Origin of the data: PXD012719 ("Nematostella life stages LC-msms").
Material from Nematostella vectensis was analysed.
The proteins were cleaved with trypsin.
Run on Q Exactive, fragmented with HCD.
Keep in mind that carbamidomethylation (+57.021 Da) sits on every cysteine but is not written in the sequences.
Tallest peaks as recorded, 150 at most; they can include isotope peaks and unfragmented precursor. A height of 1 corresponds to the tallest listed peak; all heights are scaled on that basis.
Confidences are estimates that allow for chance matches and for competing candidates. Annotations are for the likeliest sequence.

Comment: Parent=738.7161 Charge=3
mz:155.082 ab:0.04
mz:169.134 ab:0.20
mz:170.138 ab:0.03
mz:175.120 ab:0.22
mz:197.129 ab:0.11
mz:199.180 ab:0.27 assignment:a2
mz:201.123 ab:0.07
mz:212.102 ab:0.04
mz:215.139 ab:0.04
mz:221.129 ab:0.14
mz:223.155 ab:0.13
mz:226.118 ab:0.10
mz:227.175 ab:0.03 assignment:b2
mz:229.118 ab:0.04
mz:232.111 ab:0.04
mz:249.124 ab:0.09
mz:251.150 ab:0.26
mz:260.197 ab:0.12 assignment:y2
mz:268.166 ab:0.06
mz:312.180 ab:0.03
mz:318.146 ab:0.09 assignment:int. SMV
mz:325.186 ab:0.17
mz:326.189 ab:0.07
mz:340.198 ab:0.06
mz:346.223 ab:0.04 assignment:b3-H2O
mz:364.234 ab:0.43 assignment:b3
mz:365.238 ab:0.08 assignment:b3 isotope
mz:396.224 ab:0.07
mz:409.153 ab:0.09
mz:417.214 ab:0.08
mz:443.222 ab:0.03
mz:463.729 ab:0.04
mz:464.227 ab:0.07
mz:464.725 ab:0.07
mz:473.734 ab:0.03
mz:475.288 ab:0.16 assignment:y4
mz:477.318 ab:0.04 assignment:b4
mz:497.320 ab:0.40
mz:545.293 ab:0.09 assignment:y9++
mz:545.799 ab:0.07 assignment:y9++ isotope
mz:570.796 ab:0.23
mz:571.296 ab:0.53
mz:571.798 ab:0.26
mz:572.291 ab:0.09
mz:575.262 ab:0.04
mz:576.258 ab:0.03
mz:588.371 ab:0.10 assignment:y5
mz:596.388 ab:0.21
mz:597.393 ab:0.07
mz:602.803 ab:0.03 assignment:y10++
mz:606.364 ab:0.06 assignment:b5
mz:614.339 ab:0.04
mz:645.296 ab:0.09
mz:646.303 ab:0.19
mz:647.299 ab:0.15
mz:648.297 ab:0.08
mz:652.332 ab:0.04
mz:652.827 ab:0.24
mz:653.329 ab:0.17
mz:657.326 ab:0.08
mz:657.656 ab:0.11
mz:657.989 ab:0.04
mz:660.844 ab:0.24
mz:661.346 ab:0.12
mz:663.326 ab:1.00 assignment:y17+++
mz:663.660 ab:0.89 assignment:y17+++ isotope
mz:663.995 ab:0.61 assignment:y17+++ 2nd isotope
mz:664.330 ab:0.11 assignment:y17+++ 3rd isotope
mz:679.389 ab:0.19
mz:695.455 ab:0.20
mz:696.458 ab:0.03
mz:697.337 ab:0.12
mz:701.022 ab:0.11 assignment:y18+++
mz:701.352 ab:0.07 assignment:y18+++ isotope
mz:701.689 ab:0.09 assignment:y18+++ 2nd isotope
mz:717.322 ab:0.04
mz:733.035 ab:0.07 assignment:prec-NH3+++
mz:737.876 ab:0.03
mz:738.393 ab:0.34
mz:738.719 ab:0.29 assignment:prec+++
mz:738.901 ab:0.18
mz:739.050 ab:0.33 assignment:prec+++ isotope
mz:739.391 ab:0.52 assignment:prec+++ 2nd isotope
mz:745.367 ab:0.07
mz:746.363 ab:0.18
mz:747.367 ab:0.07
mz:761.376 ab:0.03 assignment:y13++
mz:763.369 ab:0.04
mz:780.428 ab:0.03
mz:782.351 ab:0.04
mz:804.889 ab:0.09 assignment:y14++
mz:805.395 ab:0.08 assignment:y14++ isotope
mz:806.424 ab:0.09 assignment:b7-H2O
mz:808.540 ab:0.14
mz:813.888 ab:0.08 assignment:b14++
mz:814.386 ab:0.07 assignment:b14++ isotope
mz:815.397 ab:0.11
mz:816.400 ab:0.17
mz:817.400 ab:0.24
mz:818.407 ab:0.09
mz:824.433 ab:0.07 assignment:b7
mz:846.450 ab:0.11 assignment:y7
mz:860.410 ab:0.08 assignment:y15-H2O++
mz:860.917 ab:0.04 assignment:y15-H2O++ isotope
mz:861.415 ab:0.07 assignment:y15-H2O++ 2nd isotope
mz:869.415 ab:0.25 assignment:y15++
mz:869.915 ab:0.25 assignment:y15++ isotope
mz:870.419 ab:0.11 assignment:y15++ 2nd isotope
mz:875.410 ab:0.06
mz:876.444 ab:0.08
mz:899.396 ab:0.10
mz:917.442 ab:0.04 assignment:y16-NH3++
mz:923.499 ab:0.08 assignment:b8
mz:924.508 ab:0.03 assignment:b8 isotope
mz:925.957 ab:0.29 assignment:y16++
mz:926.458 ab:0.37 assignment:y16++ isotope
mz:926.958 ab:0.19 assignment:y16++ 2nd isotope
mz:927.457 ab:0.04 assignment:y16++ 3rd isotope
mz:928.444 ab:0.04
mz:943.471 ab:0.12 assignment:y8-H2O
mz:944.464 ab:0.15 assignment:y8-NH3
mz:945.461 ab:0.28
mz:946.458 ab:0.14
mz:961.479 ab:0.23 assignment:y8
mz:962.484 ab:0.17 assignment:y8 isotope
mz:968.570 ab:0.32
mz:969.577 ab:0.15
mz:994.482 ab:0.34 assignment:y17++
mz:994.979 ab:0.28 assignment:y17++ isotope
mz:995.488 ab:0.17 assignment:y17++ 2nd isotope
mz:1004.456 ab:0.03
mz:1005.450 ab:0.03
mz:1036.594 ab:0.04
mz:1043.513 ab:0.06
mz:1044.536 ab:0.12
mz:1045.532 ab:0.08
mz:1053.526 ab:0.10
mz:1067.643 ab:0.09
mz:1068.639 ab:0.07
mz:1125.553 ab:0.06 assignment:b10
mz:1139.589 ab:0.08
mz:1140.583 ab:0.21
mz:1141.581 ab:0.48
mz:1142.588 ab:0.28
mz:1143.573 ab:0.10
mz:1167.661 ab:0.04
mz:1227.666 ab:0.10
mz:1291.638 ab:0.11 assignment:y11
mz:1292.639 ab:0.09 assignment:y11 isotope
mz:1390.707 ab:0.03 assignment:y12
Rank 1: IIHLESMVSDKDEEISQLK, 0.99
Modified residues: none
Formula: C95H160N24O34S
Calculated monoisotopic mass: 2213.1249 Da
Mass error: +0.7 ppm
Intensity explained: 47%